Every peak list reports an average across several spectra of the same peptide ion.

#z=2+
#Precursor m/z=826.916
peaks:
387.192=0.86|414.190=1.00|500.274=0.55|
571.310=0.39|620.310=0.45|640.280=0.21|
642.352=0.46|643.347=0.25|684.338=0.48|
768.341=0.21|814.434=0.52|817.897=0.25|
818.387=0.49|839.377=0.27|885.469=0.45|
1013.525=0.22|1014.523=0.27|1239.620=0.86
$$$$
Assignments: 414.190 (b4); 1239.620 (y12); 387.192 (y3); 500.274 (y4); 814.434 (y8); 818.387 (p-NH3^2); 684.338 (y13^2); 642.352 (y6); 885.469 (y9); 620.310 (y12^2); 571.310 (y5); 839.377 (b8); 1014.523 (y10 iso1); 817.897 (p-H2O^2); 643.347 (y6 iso1); 1013.525 (y10); 768.341 (b7); 640.280 (b6)
Peptide candidates:
1. VGEQPEQATAAALPDR, 99%
Modifications: none
Calculated monoisotopic mass: 1651.8166 Da
Share of listed intensity explained: 100%
Order taken from the database: V1-E3, P5-E6, T9-A10, P14-R16

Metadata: The biological source of the sample is Zea mays. Frag. method: CID.